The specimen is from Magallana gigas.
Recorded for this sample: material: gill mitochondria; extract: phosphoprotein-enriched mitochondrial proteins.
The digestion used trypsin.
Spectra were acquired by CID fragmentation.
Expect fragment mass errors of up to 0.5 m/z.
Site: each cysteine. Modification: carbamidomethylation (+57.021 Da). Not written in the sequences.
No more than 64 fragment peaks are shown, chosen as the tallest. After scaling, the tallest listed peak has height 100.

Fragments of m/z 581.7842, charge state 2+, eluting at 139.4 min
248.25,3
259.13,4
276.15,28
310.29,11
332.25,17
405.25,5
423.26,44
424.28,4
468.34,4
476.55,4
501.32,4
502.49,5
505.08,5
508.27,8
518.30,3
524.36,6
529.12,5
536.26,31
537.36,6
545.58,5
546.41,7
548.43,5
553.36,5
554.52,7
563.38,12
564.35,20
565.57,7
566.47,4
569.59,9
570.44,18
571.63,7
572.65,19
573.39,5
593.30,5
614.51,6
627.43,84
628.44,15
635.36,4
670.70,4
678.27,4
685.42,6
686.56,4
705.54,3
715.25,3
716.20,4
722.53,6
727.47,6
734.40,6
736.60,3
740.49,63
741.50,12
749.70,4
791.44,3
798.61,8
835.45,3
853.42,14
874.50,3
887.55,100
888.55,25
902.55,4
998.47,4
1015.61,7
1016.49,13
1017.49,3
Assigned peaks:
* 887.55 = y7
* 627.43 = y5
* 740.49 = y6
* 423.26 = y3 or b3
* 536.26 = b4
* 276.15 = b2
* 888.55 = y7 iso1
* 572.65 = precursor-H2O^2+
* 570.44 = y4
* 628.44 = y5 iso1
* 853.42 = b7
* 1016.49 = b8
* 741.50 = y6 iso1
* 310.29 = y2
* 508.27 = a4
* 571.63 = y4 iso1
* 524.36 = y8^2+
* 537.36 = b4 iso1
* 553.36 = y4-NH3
* 593.30 = b5
* 998.47 = b8-H2O
* 1017.49 = b8 iso1
* 518.30 = b4-H2O
* 835.45 = b7-H2O
Possible peptides: {"DCFLGFLYK": 0.99}
Precursor mass error: +0.8 ppm; Backbone bonds with an ion: 7 of 8; Measured neutral mass: 1161.554 Da